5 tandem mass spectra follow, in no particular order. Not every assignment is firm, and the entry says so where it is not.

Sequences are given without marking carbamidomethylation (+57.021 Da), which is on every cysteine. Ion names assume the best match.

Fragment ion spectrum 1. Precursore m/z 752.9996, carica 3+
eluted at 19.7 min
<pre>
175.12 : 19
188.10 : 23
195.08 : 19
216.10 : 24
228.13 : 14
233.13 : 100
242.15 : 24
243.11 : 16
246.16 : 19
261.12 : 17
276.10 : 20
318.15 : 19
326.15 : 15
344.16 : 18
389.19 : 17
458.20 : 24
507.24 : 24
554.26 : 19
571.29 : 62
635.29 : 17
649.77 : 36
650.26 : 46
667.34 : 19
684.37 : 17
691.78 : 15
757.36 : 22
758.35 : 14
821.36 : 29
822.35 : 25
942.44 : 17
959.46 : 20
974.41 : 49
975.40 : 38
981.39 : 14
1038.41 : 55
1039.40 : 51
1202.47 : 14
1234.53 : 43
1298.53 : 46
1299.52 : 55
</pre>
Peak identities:
m/z 175.12: y1
m/z 246.16: y2
m/z 507.24: y4
m/z 635.29: y5
m/z 821.36: y7
m/z 981.39: y8
m/z 1038.41: y9
m/z 1298.53: y11
m/z 649.77: y11(2+)
m/z 216.10: b2
m/z 344.16: b3
m/z 458.20: b4
m/z 571.29: b5
m/z 684.37: b6
m/z 959.46: b8
m/z 757.36: y7-64
m/z 974.41: y9-64
m/z 1234.53: y11-64
m/z 326.15: b3-18
m/z 554.26: b5-17
m/z 667.34: b6-17
m/z 942.44: b8-17
m/z 188.10: a2
m/z 228.13: int. NL
m/z 233.13: int. PY-28
m/z 242.15: int. LQ
m/z 243.11: int. QN
m/z 261.12: int. PY
m/z 276.10: int. QM[Oxidation]
m/z 318.15: int. PYG
m/z 389.19: int. LQM[Oxidation]
m/z 650.26: y11(2+) M+1
m/z 1299.52: y11 M+1
Peptide matches:
* NTQNLLQM[Oxidation]PYGCGEQNM[Oxidation]AR (confident, 99%)
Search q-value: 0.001
Taxon: Bos taurus
Stretches of unproven order: N1-T2, Q7-M8, P9-Y10, G13-E14, N16-M17

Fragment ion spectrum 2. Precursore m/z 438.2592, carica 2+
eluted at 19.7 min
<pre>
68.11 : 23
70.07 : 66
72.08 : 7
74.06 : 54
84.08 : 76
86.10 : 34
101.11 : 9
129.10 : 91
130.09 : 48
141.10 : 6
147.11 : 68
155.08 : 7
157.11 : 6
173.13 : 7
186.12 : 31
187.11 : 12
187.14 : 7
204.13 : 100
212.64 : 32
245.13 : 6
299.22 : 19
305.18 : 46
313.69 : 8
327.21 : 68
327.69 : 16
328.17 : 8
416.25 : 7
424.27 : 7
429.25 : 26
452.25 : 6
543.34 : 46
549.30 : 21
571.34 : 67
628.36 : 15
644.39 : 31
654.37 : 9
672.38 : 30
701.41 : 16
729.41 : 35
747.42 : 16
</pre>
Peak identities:
m/z 147.11: y1
m/z 204.13: y2
m/z 305.18: y3
m/z 452.25: y4
m/z 549.30: y5
m/z 327.21: b3
m/z 424.27: b4
m/z 212.64: b4(2+)
m/z 571.34: b5
m/z 672.38: b6
m/z 729.41: b7
m/z 129.10: y1-18
m/z 130.09: y1-17
m/z 186.12: y2-18
m/z 187.11: y2-17
m/z 654.37: b6-18
m/z 327.69: b6-18(2+)
m/z 299.22: a3
m/z 543.34: a5
m/z 644.39: a6
m/z 701.41: a7
m/z 429.25: p-18(2+)
m/z 245.13: int. PF
m/z 70.07: imm. P
m/z 74.06: imm. T
m/z 84.08: imm. K-17
m/z 86.10: imm. L/I
m/z 101.11: imm. K
Peptide matches:
* RGIPFTGK (confident, 99%)
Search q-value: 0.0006
Taxon: Bos taurus
Stretches of unproven order: R1-I3

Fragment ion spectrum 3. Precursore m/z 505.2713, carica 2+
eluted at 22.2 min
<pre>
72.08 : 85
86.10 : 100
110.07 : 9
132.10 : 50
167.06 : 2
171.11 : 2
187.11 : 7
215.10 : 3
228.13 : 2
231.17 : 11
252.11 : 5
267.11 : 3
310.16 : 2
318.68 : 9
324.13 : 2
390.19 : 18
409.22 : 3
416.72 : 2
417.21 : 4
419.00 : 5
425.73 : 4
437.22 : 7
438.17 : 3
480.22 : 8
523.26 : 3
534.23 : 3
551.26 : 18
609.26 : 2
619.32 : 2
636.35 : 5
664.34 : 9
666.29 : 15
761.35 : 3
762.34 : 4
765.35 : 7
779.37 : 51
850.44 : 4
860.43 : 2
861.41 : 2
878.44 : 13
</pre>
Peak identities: nothing assigned
Peptide matches: no confident match

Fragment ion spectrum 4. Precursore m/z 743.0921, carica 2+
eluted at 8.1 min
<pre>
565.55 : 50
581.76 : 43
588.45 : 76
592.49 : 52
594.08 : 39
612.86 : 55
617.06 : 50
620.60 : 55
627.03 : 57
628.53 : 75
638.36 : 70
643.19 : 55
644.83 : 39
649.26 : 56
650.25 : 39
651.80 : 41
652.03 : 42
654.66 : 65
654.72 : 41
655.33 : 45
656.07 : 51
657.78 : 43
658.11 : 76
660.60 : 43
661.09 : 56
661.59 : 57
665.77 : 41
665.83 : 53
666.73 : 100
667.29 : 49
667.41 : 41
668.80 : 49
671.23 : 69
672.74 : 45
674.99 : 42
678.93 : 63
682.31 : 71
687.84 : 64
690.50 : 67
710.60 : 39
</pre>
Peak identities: nothing assigned
Peptide matches: unidentified

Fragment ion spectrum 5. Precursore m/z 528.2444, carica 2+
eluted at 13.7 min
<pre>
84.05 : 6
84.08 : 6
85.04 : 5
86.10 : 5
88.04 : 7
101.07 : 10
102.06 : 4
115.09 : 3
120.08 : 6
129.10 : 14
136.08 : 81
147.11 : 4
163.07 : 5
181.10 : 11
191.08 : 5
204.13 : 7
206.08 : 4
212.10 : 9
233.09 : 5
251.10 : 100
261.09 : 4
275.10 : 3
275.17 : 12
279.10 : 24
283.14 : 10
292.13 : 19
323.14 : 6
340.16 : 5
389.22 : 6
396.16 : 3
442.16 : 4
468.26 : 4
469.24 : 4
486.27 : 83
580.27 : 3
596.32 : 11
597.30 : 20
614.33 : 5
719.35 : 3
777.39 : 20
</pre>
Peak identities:
m/z 147.11: y1
m/z 204.13: y2
m/z 275.17: y3
m/z 389.22: y4
m/z 486.27: y5
m/z 614.33: y6
m/z 777.39: y7
m/z 279.10: b2
m/z 442.16: b3
m/z 129.10: y1-18
m/z 469.24: y5-17
m/z 597.30: y6-17
m/z 261.09: b2-18
m/z 88.04: a1
m/z 251.10: a2
m/z 212.10: int. PN
m/z 283.14: int. PNA
m/z 292.13: int. YQ
m/z 340.16: int. QPN
m/z 84.05: imm. Q-17
m/z 84.08: imm. K-17
m/z 101.07: imm. Q
m/z 136.08: imm. Y
Peptide matches:
* DYYQPNAGK (confident, 99%)
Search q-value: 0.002
Taxon: Homo sapiens
Stretches of unproven order: D1-Y2

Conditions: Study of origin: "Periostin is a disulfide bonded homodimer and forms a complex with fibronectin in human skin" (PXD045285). The sample is from Homo sapiens. The study characterises the protein periostin in human skin and in dermal and pulmonary fibroblasts in vitro. It asks whether periostin forms disulfide-bonded complexes. Gel bands from non-reduced gels were digested and analysed by LC-MS/MS, showing a periostin homodimer and a periostin–fibronectin complex. Protease: trypsin. Instrument: Orbitrap Eclipse; fragmentation: HCD.